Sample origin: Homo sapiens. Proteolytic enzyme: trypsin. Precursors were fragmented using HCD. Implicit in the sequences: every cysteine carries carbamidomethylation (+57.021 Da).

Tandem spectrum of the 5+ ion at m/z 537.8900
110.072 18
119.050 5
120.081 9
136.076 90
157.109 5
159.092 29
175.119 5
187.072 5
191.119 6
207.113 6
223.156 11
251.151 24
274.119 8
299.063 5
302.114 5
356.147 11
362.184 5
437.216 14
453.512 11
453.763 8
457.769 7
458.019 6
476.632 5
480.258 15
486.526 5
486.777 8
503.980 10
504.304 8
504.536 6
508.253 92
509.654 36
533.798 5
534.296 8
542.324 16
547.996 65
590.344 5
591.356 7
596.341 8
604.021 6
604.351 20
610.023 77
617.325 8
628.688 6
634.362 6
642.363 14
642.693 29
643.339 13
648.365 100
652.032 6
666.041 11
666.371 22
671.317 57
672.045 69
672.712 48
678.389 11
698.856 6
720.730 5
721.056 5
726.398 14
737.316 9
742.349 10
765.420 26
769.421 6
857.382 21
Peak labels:
| m/z | ion |
|---|---|
| 175.119 | y1 +R |
| 476.632 | y11^3+ |
| 509.654 | y12^3+ +V |
| 547.996 | y13^3+ +D |
| 610.023 | y14^3+ +W |
| 648.365 | y15^3+ +D |
| 672.045 | y16^3+ +A |
| 726.398 | y17^3+ +Y |
| 251.151 | b2 +HL |
| 437.216 | b4 +EG |
| 508.253 | b5 +A |
| 671.317 | b6 +Y |
| 742.349 | b7 +A |
| 857.382 | b8 +D |
| 157.109 | y1-H2O |
| 362.184 | b3-H2O |
| 223.156 | a2 |
| 480.258 | a5 |
| 187.072 | int(EG) |
| 274.119 | int(DW-CO) |
| 302.114 | int(DW) |
| 110.072 | imm(H) |
| 136.076 | imm(Y) |
| 159.092 | imm(W) |
Best hit: HLEGAYADWDVVMSRLRILRQR via the M+1 peak - 0.80; else HLEGAYADWDVVMSRLRILRQ[Deamidated]R - 0.05
Protein match: Gamma-butyrobetaine dioxygenase (BBOX1, O75936); Protein positions: 361-382; Neutral mass: 2684.414 Da (M+1 peak)